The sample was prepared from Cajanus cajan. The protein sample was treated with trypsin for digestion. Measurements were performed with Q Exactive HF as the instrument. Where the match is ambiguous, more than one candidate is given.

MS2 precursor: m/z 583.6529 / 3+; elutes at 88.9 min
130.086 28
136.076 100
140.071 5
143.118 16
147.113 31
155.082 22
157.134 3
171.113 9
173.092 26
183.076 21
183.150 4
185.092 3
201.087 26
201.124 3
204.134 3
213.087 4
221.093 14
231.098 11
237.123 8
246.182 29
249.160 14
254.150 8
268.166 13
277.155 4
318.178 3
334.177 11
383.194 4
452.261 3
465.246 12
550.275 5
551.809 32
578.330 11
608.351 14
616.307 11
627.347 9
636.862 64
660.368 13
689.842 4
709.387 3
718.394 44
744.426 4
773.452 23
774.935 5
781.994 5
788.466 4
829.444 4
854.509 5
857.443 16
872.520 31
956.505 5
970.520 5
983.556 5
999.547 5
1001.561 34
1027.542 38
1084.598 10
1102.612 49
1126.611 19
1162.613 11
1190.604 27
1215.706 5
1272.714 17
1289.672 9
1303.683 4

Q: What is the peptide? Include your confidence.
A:
1. EAIYGLTEVLREEVK (99%)

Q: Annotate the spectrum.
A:
130.086 → y1-NH3
136.076 → imm(Y)
143.118 → internal-GL-CO
147.113 → y1
171.113 → internal-GL
173.092 → a2
183.076 → b2-H2O
201.087 → b2
213.087 → internal-TE-H2O
221.093 → internal-YG
231.098 → internal-TE
246.182 → y2
249.160 → internal-IY-CO
277.155 → internal-IY
334.177 → internal-IYG
551.809 → y9++
608.351 → y10++
636.862 → y11++
660.368 → y5
709.387 → y12-H2O++
718.394 → y12++
773.452 → y6
774.935 → y13++
854.509 → y7-H2O
872.520 → y7
983.556 → y8-H2O
1001.561 → y8
1084.598 → y9-H2O
1102.612 → y9
1272.714 → y11

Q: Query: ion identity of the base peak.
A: m/z 136.076 is labelled imm(Y), which refers to the immonium ion of tyrosine.

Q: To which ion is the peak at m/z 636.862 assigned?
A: The signal at m/z 636.862 is annotated y11++: the last 11 residues (GLTEVLREEVK), charge 2+.

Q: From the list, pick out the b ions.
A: b2.